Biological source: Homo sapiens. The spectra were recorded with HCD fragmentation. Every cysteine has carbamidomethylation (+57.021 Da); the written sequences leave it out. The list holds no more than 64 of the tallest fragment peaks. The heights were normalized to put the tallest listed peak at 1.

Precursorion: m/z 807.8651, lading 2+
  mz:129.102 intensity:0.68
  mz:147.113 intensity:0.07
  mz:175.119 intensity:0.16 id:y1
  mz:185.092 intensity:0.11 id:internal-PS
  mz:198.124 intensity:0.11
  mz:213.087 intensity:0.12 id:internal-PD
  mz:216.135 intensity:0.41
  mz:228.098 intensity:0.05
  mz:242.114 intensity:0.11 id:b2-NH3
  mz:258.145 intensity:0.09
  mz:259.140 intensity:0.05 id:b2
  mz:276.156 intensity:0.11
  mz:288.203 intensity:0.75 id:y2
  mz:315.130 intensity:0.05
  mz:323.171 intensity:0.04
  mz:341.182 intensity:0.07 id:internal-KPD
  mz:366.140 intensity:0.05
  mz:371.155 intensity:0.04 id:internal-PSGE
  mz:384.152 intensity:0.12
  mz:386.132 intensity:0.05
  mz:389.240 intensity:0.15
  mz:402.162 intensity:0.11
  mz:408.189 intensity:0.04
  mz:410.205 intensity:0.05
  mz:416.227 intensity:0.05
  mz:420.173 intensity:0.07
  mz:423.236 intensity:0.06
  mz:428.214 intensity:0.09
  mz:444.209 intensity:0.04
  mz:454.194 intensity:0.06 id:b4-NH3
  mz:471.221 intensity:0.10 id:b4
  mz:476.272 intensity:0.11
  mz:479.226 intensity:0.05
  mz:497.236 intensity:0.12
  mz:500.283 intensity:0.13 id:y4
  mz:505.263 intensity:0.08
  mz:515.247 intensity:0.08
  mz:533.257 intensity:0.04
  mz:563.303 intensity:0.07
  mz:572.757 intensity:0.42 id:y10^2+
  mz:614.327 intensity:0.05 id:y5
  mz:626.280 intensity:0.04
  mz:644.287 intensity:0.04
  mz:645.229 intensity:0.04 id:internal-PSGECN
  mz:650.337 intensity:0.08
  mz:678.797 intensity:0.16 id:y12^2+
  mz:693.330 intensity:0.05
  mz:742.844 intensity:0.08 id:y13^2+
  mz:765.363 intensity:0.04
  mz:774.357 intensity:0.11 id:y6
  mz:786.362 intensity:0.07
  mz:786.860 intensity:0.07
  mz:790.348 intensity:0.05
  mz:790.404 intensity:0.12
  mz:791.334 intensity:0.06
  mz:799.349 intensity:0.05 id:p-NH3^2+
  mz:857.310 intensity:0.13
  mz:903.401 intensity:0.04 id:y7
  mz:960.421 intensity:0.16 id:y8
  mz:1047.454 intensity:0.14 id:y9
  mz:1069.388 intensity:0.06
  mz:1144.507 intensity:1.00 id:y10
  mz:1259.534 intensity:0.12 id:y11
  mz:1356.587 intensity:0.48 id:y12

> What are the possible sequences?
[Carbamyl]-SKPDPSGECNPDLR (confidence 99%)